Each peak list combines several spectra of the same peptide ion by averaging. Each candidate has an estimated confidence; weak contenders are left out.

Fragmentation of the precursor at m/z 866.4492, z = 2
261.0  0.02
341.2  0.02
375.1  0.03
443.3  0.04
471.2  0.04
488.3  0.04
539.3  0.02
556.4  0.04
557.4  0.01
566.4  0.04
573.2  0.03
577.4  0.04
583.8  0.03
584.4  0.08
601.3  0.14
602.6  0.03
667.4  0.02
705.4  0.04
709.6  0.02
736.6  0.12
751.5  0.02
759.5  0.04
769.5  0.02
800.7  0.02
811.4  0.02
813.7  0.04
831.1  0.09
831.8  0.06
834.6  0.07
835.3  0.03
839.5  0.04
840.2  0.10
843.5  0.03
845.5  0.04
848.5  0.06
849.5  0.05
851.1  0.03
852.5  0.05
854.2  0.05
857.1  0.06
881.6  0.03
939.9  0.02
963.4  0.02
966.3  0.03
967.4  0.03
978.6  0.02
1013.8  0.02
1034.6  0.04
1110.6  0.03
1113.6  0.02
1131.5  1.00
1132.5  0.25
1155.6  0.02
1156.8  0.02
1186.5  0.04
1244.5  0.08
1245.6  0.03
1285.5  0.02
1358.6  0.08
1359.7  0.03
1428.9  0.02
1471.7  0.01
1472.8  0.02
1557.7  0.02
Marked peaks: b4-17 471.2, b4 488.3, y10^2+ 566.4, y5 577.4, b5-17 584.4, b5 601.3, y6 705.4, y13^2+ 736.6, b7-18 751.5, b7 769.5, b8-17 881.6, y8 963.4, y9 1034.6, y10-18 1113.6, y10 1131.5, y10 13C 1132.5, b10 1155.6, y11 1244.5, y11 13C 1245.6, y12 1358.6, y12 13C 1359.7, b13 1428.9, b14 1557.7
First choice: FILNLPAEEQSSVER (confident)
Elemental formula: C76H122N20O26; Monoisotopic mass: 1730.8839 Da; Backbone bonds with an ion: 10 of 14

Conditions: Sample: Schizosaccharomyces pombe. Method used for fragmentation: CID. Fragment tolerance: 0.5 m/z.